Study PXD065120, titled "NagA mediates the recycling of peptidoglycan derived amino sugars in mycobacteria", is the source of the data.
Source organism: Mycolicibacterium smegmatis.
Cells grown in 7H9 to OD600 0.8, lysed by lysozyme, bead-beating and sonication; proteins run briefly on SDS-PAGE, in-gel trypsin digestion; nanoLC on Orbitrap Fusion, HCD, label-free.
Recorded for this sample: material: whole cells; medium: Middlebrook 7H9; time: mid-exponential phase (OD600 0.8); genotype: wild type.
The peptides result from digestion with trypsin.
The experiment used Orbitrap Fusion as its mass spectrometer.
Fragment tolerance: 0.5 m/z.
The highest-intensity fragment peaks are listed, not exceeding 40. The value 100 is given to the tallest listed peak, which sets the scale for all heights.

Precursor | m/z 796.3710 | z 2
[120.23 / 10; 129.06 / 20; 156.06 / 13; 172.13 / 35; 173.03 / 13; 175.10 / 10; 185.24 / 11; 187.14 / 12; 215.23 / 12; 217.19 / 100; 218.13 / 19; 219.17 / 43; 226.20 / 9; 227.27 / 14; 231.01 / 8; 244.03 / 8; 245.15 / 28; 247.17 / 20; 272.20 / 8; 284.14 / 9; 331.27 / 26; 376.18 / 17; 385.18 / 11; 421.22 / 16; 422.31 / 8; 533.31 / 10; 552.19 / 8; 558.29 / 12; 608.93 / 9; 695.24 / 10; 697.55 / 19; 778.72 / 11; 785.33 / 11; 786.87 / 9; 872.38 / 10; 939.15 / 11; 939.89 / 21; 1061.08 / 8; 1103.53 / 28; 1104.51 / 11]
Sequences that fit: {"FVELGSSSHDSDGVR": "99%"}
Modifications: none | Molecular formula: C66H102N20O26 | Calculated monoisotopic mass: 1590.7274 Da | Precursor mass error: +0.0 ppm | Explained intensity: 30% | Backbone bonds with an ion: 8 of 14 | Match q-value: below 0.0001 | Residues the ladder does not order: F1-V2, G5-S7, H9-D10, S11-D12, G13-V14
Fragment annotation: 175.10 = y1, 219.17 = a2, 247.17 = b2, 331.27 = y3, 376.18 = b3, 533.31 = y5, 552.19 = y11++, 608.93 = y12++, 785.33 = y7, 872.38 = y8, 1103.53 = y11, 1104.51 = y11 iso1